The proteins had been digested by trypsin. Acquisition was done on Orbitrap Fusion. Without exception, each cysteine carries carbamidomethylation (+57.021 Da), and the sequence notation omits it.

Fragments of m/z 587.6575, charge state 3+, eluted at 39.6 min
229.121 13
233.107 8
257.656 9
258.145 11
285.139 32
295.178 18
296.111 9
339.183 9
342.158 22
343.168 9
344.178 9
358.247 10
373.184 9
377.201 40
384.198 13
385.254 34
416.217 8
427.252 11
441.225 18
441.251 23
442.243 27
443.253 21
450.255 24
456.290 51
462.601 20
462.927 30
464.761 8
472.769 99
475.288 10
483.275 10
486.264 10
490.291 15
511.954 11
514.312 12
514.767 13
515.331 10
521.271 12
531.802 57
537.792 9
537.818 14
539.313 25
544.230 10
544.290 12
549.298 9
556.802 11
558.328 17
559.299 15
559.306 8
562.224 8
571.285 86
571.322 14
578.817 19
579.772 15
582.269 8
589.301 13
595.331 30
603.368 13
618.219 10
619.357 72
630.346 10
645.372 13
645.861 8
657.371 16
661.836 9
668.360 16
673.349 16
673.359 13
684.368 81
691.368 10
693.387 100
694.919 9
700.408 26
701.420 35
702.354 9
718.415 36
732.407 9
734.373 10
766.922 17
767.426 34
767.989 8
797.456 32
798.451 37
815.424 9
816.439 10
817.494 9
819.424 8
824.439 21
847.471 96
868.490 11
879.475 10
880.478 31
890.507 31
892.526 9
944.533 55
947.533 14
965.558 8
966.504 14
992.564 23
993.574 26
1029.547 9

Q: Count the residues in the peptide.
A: 15 residues.

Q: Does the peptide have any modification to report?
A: The answer is no.

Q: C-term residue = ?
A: The residue is arginine (R).

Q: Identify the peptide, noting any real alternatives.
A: LDFPVDKVEVYAPIR
Reliability: 0.99

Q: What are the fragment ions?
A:
229.121,b2+
385.254,y3+
456.290,y4+
464.761,y8-H2O++
537.818,y9++
539.313,internal PVDKV
595.331,y10++
619.357,y5+
668.360,internal PVDKVE
693.387,y12++
718.415,y6+
766.922,y13++
815.424,b7+
824.439,y14++
847.471,y7+

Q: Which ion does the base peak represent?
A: The peak at m/z 693.387 belongs to y12++, i.e. the last 12 residues (PVDKVEVYAPIR), charge 2+.

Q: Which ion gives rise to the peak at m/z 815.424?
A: m/z 815.424 corresponds to b7+, i.e. the first 7 residues (LDFPVDK), charge 1+.